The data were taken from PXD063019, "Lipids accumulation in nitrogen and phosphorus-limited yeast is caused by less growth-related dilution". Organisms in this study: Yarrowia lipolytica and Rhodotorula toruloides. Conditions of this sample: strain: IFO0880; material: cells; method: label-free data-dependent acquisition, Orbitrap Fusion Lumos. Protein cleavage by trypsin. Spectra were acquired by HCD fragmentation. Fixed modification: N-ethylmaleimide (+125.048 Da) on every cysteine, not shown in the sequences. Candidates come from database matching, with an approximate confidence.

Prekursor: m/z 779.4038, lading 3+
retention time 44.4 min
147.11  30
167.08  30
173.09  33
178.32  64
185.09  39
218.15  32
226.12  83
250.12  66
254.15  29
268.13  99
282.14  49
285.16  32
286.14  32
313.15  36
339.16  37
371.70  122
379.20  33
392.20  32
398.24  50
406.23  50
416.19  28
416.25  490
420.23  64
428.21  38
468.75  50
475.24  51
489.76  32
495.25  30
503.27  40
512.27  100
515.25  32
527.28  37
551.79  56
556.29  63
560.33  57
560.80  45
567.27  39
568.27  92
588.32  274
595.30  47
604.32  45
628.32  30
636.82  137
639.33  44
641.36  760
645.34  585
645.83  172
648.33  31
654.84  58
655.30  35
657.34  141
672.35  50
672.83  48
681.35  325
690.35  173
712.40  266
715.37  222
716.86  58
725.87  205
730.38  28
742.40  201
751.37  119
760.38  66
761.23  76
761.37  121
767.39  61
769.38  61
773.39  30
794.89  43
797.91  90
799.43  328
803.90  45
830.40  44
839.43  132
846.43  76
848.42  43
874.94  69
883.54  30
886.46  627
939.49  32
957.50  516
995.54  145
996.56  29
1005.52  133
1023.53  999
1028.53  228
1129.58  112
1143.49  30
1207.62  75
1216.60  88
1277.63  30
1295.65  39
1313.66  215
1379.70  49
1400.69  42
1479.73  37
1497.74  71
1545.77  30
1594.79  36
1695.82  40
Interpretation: RFNGIGPPPSPSTAASSAPQPTAK
How sure: 99%
Mods: none
Monoisotopic mass: 2335.1921 Da
Intensity explained: 84%
Neutral mass: 2335.190 Da
Residues the ladder does not order: R1-G4, P19-Q20, P21-T22
Annotated peaks:
147.11 y1
167.08 int(PS-H2O)
173.09 int(TA)
185.09 int(PS)
218.15 y2
226.12 int(PQ)
268.13 int(PST-H2O)
282.14 int(PPS)
285.16 int(NGI)
286.14 int(PST)
371.70 b7 2+
379.20 int(PPPS)
398.24 y4-H2O
416.25 y4
420.23 b8 2+
428.21 int(PSTAA)
468.75 b9 2+
475.24 b4
495.25 int(PQPTA)
503.27 b10-H2O 2+
512.27 b10 2+
515.25 int(PSTAAS)
527.28 y5-NH3
551.79 b11-H2O 2+
556.29 y12-H2O 2+
560.33 a5
567.27 int(PPSPST)
588.32 b5
595.30 b12-H2O 2+
604.32 b12 2+
628.32 b6-NH3
641.36 y6
645.34 b6
645.83 b13-H2O 2+
648.33 y14-H2O 2+
654.84 b13 2+
657.34 y14 2+
681.35 b14-H2O 2+
690.35 b14 2+
712.40 y7
716.86 b15-H2O 2+
725.87 b15 2+
742.40 b7
760.38 b16-H2O 2+
769.38 b16 2+
797.91 y17 2+
799.43 y8
803.90 b17-H2O 2+
846.43 y18 2+
848.42 b18 2+
874.94 y19 2+
886.46 y9
939.49 y10-H2O
957.50 y10
995.54 a10
1005.52 b10-H2O
1023.53 b10
1028.53 y11
1129.58 y12
1207.62 b12
1216.60 y13
1295.65 y14-H2O
1313.66 y14
1379.70 b14
1400.69 y15
1479.73 y16-H2O
1497.74 y16
1594.79 y17
1695.82 b18